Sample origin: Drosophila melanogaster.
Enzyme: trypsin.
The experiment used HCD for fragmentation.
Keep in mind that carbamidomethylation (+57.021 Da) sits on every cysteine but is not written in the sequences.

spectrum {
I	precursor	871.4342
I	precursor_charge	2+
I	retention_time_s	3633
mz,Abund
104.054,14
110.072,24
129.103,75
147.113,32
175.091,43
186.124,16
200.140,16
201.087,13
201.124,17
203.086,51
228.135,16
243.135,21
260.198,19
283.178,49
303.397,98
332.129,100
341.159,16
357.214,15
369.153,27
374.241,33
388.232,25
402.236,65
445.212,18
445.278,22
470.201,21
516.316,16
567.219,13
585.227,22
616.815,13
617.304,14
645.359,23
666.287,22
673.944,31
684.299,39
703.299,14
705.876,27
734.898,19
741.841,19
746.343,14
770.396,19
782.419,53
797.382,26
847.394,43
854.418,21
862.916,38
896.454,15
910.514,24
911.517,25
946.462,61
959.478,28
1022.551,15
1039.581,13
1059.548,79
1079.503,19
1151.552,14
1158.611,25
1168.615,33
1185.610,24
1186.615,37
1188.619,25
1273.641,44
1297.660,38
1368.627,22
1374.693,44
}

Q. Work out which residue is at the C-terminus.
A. The residue is lysine (K).

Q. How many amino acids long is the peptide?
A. Length: 15 residues.

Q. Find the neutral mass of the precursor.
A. Applying (m/z − 1.00728) × 2 yields 1740.854 Da.

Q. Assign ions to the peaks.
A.
- y1 +K, 147.11
- y2 +L, 260.20
- y3 +N, 374.24
- y4 +A, 445.28
- y5 +A, 516.32
- y6 +E, 645.36
- y7 +H, 782.42
- y8 +K, 910.51
- y13^2+, 770.40
- b2 +MA, 203.09
- b3 +E, 332.13
- b4 +L, 445.21
- b6 +EE, 703.30
- b12, 1368.63
- y1-18, 129.10
- y3-17, 357.21
- a2, 175.09
- precursor-17^2+, 862.92
- Imm-M, 104.05
- Imm-H, 110.07
- y8 13C, 911.52

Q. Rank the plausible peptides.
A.
1) MAELEEQ(+0.98)KHEAANLK | 90%

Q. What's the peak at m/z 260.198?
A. The signal at m/z 260.198 corresponds to y2, namely the last 2 residues (LK), charge 1+.

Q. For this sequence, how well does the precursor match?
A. Error in ppm: +10.7 (calculated m/z 871.4249).

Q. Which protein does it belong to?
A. Glycerol-3-phosphate dehydrogenase (Gpo1, Q7K569), residues 699 to 713.